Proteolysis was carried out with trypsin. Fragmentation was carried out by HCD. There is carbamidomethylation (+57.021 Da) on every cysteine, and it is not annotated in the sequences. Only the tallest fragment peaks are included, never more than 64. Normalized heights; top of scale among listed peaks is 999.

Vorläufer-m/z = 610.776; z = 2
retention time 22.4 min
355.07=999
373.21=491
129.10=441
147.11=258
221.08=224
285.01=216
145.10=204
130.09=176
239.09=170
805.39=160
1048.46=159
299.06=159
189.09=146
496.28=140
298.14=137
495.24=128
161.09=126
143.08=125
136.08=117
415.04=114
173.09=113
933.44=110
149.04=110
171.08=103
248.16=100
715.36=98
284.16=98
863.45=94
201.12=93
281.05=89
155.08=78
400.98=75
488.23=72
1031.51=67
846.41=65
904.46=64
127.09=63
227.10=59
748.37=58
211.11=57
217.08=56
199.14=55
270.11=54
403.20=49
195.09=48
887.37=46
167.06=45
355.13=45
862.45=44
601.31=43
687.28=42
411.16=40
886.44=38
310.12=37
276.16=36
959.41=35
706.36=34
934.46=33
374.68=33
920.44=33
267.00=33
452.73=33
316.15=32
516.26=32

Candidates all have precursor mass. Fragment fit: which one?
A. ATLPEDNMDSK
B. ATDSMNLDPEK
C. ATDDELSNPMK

B, i.e. ATDSMNLDPEK. b and y ion matches: 3 for A, 10 for B and 4 for C.

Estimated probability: 0.99
Peak labels:
147.11,y1
276.16,y2
373.21,y3
488.23,y4
601.31,y5
715.36,y6
846.41,y7
933.44,y8
1048.46,y9
173.09,b2
129.10,y1-H2O
130.09,y1-NH3
155.08,b2-H2O
270.11,b3-H2O
145.10,a2